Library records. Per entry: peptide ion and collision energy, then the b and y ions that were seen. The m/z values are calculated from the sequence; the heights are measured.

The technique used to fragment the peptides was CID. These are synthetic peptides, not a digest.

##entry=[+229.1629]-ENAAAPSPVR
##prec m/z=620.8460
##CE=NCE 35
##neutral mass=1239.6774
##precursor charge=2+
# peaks
	(175.119, 4) y1
	(278.166, 1) y5++
	(359.213, 22) b1
	(371.240, 6) y3
	(441.743, 2) y9++
	(458.272, 2) y4
	(473.256, 16) b2
	(544.293, 23) b3
	(555.325, 36) y5
	(615.330, 16) b4
	(626.362, 7) y6
	(686.367, 57) b5
	(697.399, 23) y7
	(768.436, 100) y8
	(783.420, 2) b6
	(870.452, 25) b7
	(882.479, 24) y9
	(1066.573, 22) b9
END

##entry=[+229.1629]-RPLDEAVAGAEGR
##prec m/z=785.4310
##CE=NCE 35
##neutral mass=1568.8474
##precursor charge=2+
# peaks
	(232.140, 6) y2
	(386.271, 22) b1
	(432.220, 1) y4
	(456.261, 1) b6++
	(489.242, 2) y5
	(505.795, 2) b7++
	(541.314, 2) b8++
	(560.279, 5) y6
	(569.825, 3) b9++
	(596.408, 4) b3
	(605.343, 5) b10++
	(659.347, 3) y7
	(669.864, 10) b11++
	(698.375, 9) b12++
	(711.435, 93) b4
	(730.384, 20) y8
	(840.478, 7) b5
	(859.427, 100) y9
	(911.515, 3) b6
	(974.454, 6) y10
	(1010.583, 5) b7
	(1081.620, 4) b8
	(1087.538, 1) y11
	(1138.642, 2) b9
	(1184.591, 64) y12
	(1209.679, 3) b10
	(1338.721, 23) b11
	(1395.743, 8) b12
END

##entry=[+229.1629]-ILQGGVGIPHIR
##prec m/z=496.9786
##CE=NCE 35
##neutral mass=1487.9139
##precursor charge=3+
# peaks
	(175.119, 2) y1
	(213.135, 1) y3++
	(261.661, 28) y4++
	(288.203, 3) y2
	(346.714, 8) y6++
	(396.248, 3) y7++
	(425.262, 7) y3
	(453.269, 4) y9++
	(456.338, 3) b2
	(522.315, 100) y4
	(584.397, 5) b3
	(601.366, 5) b10++
	(635.399, 5) y5
	(641.418, 2) b4
	(657.908, 3) b11++
	(692.420, 28) y6
	(698.440, 24) b5
	(791.489, 1) y7
	(797.508, 9) b6
	(854.530, 38) b7
	(905.532, 2) y9
	(967.614, 7) b8
END

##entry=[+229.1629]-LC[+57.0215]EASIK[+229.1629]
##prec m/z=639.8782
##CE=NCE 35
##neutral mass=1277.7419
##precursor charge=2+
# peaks
	(343.254, 32) b1
	(376.276, 92) y1
	(388.739, 2) y5++
	(468.755, 2) y6++
	(489.360, 31) y2
	(503.285, 31) b2
	(576.392, 49) y3
	(632.328, 61) b3
	(647.429, 40) y4
	(703.365, 38) b4
	(776.472, 20) y5
	(790.397, 29) b5
	(903.481, 28) b6
	(936.502, 100) y6
END

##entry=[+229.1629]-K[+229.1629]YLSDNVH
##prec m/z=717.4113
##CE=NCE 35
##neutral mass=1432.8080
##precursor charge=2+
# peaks
	(369.188, 6) y3
	(484.215, 2) y4
	(533.321, 33) b5++
	(571.247, 5) y5
	(587.428, 7) b1
	(590.342, 48) b6++
	(639.877, 100) b7++
	(684.331, 3) y6
	(750.491, 2) b2
	(847.394, 3) y7
	(863.576, 3) b3
	(950.608, 2) b4
	(1065.635, 14) b5
	(1179.677, 5) b6
	(1278.746, 24) b7
END

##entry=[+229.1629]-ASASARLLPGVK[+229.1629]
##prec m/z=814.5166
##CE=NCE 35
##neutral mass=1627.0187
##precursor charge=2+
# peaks
	(301.207, 4) b1
	(376.276, 32) y1
	(387.227, 2) b6++
	(388.239, 4) b2
	(443.769, 1) b7++
	(459.276, 5) b3
	(475.344, 9) y2
	(500.311, 1) b8++
	(506.347, 1) y7++
	(532.366, 5) y3
	(541.866, 3) y8++
	(546.308, 5) b4
	(548.837, 1) b9++
	(577.348, 6) b10++
	(585.382, 2) y9++
	(617.346, 4) b5
	(620.901, 6) y10++
	(626.882, 13) b11++
	(629.418, 100) y4
	(664.417, 5) y11++
	(742.502, 12) y5
	(773.447, 19) b6
	(855.586, 9) y6
	(886.531, 8) b7
	(999.615, 55) b8
	(1011.688, 3) y7
	(1082.725, 3) y8
	(1096.668, 2) b9
	(1153.689, 5) b10
	(1169.757, 8) y9
	(1240.794, 6) y10
	(1252.757, 26) b11
	(1327.826, 7) y11
END

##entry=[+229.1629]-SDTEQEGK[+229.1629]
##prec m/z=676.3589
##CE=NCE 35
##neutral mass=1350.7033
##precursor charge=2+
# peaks
	(317.202, 5) b1
	(376.276, 11) y1
	(410.224, 2) y5++
	(432.229, 92) b2
	(433.297, 86) y2
	(460.748, 3) y6++
	(533.277, 10) b3
	(562.340, 21) y3
	(662.319, 58) b4
	(690.398, 31) y4
	(790.378, 14) b5
	(819.441, 18) y5
	(919.421, 56) b6
	(920.489, 100) y6
	(976.442, 14) b7
	(1035.516, 8) y7
END

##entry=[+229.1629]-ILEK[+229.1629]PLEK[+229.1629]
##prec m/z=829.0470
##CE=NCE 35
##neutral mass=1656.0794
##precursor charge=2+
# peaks
	(343.254, 20) b1
	(358.231, 1) y4++
	(376.276, 31) y1
	(456.338, 15) b2
	(471.823, 3) b4++
	(505.318, 11) y2
	(536.860, 48) y5++
	(576.891, 3) b6++
	(585.381, 37) b3
	(601.381, 12) y6++
	(618.402, 3) y3
	(641.413, 25) b7++
	(657.924, 36) y7++
	(715.455, 100) y4
	(942.639, 69) b4
	(1039.692, 2) b5
	(1072.713, 46) y5
	(1152.776, 8) b6
	(1201.756, 20) y6
	(1281.818, 34) b7
	(1314.840, 50) y7
END

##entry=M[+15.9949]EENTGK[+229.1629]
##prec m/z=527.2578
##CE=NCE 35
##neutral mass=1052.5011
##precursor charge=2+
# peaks
	(277.085, 26) b2
	(324.698, 2) y4++
	(376.276, 24) y1
	(389.219, 3) y5++
	(406.128, 41) b3
	(433.297, 100) y2
	(453.740, 5) y6++
	(520.171, 35) b4
	(534.345, 39) y3
	(621.218, 50) b5
	(648.388, 55) y4
	(678.240, 9) b6
	(777.430, 34) y5
	(906.473, 10) y6
END

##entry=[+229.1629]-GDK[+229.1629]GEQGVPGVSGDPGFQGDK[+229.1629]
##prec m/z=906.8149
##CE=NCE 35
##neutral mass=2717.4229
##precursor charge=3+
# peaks
	(376.276, 12) y1
	(402.219, 7) b2
	(473.274, 6) b5++
	(489.266, 10) y7++
	(491.303, 1) y2
	(537.303, 5) b6++
	(548.324, 7) y3
	(565.814, 20) b7++
	(615.348, 66) b8++
	(618.807, 1) y10++
	(663.875, 2) b9++
	(676.383, 5) y4
	(692.385, 9) b10++
	(741.919, 26) b11++
	(745.378, 30) y13++
	(785.435, 8) b12++
	(794.912, 1) y14++
	(813.946, 4) b13++
	(823.451, 4) y5
	(871.460, 93) b14++
	(880.473, 3) y6
	(945.541, 2) b5
	(948.497, 1) b16++
	(977.525, 100) y7
	(1022.031, 6) b17++
	(1073.599, 3) b6
	(1086.060, 5) b18++
	(1092.552, 2) y8
	(1114.571, 3) b19++
	(1130.621, 3) b7
	(1149.574, 5) y9
	(1159.113, 10) y19++
	(1172.084, 15) b20++
	(1229.689, 47) b8
	(1236.606, 13) y10
	(1335.674, 1) y11
	(1392.696, 2) y12
	(1482.832, 2) b11
	(1489.748, 25) y13
	(1741.912, 6) b14
END

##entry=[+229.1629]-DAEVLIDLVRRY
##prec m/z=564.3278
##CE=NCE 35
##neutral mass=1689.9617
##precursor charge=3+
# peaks
	(345.197, 10) b1
	(353.722, 100) y5++
	(411.235, 14) y6++
	(416.234, 19) b2
	(467.777, 5) y7++
	(494.283, 14) y3
	(545.277, 29) b3
	(573.853, 14) y9++
	(638.375, 24) y10++
	(644.345, 48) b4
	(673.893, 10) y11++
	(677.401, 19) b10++
	(757.429, 43) b5
	(985.540, 38) b7
END

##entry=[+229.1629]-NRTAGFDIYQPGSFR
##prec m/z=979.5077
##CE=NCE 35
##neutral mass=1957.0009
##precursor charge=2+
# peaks
	(322.187, 1) y2
	(344.213, 2) b1
	(409.219, 1) y3
	(466.241, 1) y4
	(484.253, 2) y8++
	(496.262, 8) b7++
	(500.314, 5) b2
	(563.294, 20) y5
	(601.362, 3) b3
	(634.335, 2) b9++
	(643.812, 2) y11++
	(672.399, 3) b4
	(691.352, 4) y6
	(698.365, 10) b10++
	(729.421, 4) b5
	(746.891, 32) b11++
	(775.402, 3) b12++
	(807.905, 5) y14++
	(818.918, 4) b13++
	(854.416, 8) y7
	(876.489, 12) b6
	(892.452, 11) b14++
	(967.500, 75) y8
	(991.516, 100) b7
	(1082.526, 6) y9
	(1104.600, 4) b8
	(1229.595, 2) y10
	(1267.663, 8) b9
	(1286.616, 5) y11
	(1357.654, 6) y12
	(1395.722, 22) b10
	(1458.701, 11) y13
	(1636.828, 1) b13
	(1783.896, 8) b14
END